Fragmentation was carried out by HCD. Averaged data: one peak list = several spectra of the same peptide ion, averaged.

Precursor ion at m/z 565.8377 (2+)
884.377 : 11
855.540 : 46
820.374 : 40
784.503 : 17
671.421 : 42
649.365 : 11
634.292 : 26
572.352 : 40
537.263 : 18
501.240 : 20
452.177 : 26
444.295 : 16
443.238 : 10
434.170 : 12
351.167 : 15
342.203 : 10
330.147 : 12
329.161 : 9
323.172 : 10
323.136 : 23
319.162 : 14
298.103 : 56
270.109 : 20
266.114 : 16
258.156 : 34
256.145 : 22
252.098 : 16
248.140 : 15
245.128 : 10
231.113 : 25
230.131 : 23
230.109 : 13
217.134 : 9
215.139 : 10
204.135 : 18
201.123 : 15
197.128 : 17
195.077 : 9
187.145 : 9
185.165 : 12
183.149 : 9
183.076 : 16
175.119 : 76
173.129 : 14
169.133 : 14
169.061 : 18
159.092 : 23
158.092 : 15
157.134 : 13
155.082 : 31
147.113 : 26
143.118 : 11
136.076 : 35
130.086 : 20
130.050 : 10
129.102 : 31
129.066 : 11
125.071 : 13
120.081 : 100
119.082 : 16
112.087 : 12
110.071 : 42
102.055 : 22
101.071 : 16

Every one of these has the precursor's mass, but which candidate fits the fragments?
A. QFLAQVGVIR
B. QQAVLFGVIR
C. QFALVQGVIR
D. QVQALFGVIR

Result: C, QFALVQGVIR. Match counts for b and y ions: 4 for A, 2 for B, 6 for C and 2 for D.

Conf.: 99%
Fragment assignments:
* 101.071 = a(1)+
* 112.087 = imm. R-NH3
* 120.081 = imm. F
* 158.092 = y(1)-NH3+
* 175.119 = y(1)+
* 248.140 = a(2)+
* 329.161 = b(3)-H2O+
* 330.147 = b(3)-NH3+
* 444.295 = y(4)+
* 572.352 = y(5)+
* 671.421 = y(6)+
* 784.503 = y(7)+
* 855.540 = y(8)+